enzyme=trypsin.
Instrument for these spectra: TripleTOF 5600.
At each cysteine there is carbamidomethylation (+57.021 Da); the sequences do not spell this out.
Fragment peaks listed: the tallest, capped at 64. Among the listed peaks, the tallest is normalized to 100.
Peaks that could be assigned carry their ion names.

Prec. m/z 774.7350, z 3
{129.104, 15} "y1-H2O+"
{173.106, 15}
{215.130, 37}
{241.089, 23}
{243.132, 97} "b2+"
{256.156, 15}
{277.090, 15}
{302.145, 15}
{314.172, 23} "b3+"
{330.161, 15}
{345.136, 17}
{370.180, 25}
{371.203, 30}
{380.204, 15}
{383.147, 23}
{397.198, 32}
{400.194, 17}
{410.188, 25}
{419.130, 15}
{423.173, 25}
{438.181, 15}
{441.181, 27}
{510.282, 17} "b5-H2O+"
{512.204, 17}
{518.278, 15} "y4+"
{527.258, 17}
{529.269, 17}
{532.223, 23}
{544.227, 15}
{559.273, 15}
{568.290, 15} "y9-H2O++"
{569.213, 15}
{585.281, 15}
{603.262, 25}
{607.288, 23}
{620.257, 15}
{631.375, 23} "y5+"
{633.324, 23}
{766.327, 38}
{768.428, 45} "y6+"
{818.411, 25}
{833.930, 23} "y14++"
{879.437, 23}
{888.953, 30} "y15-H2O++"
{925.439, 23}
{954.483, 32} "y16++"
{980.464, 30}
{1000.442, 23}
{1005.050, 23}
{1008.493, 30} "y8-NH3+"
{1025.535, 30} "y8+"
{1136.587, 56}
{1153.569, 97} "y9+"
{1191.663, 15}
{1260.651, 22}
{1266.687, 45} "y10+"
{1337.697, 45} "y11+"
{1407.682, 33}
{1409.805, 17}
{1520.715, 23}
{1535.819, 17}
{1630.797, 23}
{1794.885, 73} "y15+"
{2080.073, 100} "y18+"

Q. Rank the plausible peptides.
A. LEATLQEEAAIQQEHLEELK
Certainty: very high, 99%